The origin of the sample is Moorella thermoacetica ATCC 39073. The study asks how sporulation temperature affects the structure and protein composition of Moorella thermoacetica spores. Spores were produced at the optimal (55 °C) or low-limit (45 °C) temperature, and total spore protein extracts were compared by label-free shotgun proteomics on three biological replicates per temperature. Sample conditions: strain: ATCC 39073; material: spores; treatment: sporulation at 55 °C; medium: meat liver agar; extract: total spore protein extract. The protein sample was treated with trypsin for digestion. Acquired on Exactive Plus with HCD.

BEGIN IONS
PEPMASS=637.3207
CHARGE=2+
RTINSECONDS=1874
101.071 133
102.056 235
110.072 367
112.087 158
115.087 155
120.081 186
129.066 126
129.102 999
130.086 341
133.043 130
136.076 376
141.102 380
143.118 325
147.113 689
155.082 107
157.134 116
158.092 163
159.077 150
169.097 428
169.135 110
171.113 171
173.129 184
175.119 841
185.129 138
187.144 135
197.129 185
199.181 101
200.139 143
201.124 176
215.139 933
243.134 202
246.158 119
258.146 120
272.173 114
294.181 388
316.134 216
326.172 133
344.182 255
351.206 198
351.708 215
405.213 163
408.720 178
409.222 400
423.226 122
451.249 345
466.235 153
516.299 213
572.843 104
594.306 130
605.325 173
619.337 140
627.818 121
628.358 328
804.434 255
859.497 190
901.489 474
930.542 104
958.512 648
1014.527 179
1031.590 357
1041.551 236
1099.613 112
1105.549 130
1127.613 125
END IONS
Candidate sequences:
1. PAM[Oxidation]GPPLQYQR - 0.99
Formula: C56H88N16O16S | Error: -1.3 ppm | Cleavages seen: 7 of 10 | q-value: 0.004 | Residues the ladder does not order: P1-A2, P6-L7, Y9-Q10
Fragment annotation: 101.071 imm(Q); 112.087 imm(R-NH3); 136.076 imm(Y); 141.102 a2; 158.092 y1-NH3; 169.097 b2; 175.119 y1; 316.134 b3; 405.213 int. LQY; 451.249 y7++; 466.235 y3; 594.306 y4; 605.325 precursor-CH4SO++; 804.434 y6; 901.489 y7; 958.512 y8; 1041.551 y9-CH4SO; 1105.549 y9